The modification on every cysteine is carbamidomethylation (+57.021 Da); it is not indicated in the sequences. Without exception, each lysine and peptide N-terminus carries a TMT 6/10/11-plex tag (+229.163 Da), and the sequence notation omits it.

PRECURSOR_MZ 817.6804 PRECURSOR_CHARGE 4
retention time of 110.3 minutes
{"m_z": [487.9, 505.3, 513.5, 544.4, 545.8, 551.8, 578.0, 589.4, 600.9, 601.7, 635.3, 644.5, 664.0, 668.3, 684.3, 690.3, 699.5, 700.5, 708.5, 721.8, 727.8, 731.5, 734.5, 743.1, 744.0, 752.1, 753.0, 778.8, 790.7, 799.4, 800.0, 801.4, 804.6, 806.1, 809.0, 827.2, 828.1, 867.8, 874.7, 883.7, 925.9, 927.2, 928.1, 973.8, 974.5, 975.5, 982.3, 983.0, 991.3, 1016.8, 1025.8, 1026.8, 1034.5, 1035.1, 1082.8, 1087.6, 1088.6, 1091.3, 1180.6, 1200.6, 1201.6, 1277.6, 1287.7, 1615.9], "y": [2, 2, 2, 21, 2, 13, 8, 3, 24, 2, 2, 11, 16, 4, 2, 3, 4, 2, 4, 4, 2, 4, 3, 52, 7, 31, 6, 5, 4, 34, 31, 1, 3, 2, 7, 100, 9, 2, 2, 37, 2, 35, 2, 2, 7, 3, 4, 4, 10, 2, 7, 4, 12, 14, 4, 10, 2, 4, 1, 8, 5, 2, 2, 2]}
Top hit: EGIAMDQLLSQSLPNDGDEKYEK (0.99)
Modified residues: only the fixed ones
Mass error: -0.7 ppm
Share of listed intensity explained: 73%
Cleavages seen: 13 of 22
Protein match: Programmed cell death protein 2-like (PDCD2L, Q9BRP1)
Protein positions: 218-240
Taxon: Homo sapiens
Measured neutral mass: 3266.692 Da
Residues the ladder does not order: E1-M5, D6-Q7, P14-D16, G17-D18, E22-K23
Matched peaks: 505.3 is y2+, 668.3 is y3+, 513.5 is y4++, 578.0 is y5++, 664.0 is y7++, 827.2 is y10++, 883.7 is y11++, 927.2 is y12++, 1034.5 is y14++, 1091.3 is y15++, 731.5 is b5+, 974.5 is b7+, 1087.6 is b8+, 544.4 is b8++, 1200.6 is b9+, 600.9 is b9++, 1287.7 is b10+, 644.5 is b10++, 708.5 is b11++, 752.1 is b12++, 1615.9 is b13+, 699.5 is b11-H2O++, 743.1 is b12-H2O++, 799.4 is b13-H2O++, 991.3 is y13++ or b17-H2O++, 975.5 is b7+ isotope, 1088.6 is b8+ isotope, 1201.6 is b9+ isotope

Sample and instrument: Sampled organism(s): Homo sapiens. Proteolysis: trypsin. Peptides were fragmented with CID and the spectra were recorded on Orbitrap Fusion Lumos. Low-resolution MS/MS; allow 0.5 m/z on fragment masses.